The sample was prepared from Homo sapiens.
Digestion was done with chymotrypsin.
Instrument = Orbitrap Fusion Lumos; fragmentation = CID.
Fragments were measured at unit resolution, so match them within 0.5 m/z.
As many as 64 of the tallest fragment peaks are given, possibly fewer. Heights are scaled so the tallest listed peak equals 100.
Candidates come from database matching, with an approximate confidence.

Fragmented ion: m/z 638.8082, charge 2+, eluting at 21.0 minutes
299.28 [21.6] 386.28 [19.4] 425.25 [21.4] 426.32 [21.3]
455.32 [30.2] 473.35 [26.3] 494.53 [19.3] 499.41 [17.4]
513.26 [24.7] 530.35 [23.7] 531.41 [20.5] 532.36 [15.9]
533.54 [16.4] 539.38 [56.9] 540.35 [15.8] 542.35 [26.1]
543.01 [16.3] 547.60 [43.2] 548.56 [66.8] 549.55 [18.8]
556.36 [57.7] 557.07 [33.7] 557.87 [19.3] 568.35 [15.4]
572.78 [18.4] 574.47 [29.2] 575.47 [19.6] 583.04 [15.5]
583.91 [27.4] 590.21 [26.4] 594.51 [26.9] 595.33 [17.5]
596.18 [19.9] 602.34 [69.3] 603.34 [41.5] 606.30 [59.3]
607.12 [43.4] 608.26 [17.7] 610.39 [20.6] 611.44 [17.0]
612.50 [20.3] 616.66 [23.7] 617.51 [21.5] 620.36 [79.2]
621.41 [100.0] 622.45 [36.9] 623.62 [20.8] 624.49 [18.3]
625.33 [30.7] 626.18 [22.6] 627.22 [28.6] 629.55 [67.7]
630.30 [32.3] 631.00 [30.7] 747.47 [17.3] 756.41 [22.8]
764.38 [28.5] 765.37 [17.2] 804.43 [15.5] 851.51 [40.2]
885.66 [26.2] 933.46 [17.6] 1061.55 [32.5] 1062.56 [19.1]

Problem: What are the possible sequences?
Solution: {"SQKEGPEGANLF": "almost certain"}

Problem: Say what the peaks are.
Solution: b4-H2O = 455.32, b4 = 473.35, b5-NH3 = 513.26, b5 = 530.35, b11²⁺ = 556.36, b6 = 627.22, precursor-H2O²⁺ = 629.55, y7 = 747.47, b7 = 756.41, y8 = 804.43, y9 = 933.46, y10 = 1061.55, y10 13C = 1062.56

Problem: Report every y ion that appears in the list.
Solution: y7, y8, y9 and y10.

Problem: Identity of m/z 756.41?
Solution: Identity of m/z 756.41: b7 - the first 7 residues (SQKEGPE), charge 1+.

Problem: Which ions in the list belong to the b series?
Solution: b4, b5, b6, b7 and b11.